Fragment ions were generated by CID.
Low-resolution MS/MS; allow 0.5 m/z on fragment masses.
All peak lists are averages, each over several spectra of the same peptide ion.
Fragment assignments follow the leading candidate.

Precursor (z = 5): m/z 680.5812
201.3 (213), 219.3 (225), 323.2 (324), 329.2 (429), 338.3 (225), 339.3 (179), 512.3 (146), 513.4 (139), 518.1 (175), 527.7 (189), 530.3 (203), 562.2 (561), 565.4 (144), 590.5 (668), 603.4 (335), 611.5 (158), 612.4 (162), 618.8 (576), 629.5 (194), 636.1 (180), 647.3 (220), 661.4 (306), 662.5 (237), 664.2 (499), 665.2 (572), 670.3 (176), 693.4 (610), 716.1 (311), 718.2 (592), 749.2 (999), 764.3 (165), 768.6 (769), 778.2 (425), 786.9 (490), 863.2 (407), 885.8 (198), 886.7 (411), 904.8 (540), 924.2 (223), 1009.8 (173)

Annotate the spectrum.
y3 = 329.2, y5-H2O = 512.3, y5 = 530.3, y6-NH3 = 612.4, y6 = 629.5, b16+++ = 716.1, b17+++ = 749.2, b18+++ = 786.9, b21+++ = 886.7, b13++ = 904.8, b15++ = 1009.8

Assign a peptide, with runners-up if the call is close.
[iTRAQ8plex]-HAM[Oxidation]EIIHLLSDLNPIQVIIDAIVNSGPR, 0.98

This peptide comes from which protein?
Small ribosomal subunit protein uS7z (RPS5A, Q9ZUT9), residues 98 to 125; number of other genes with the same peptide: 1.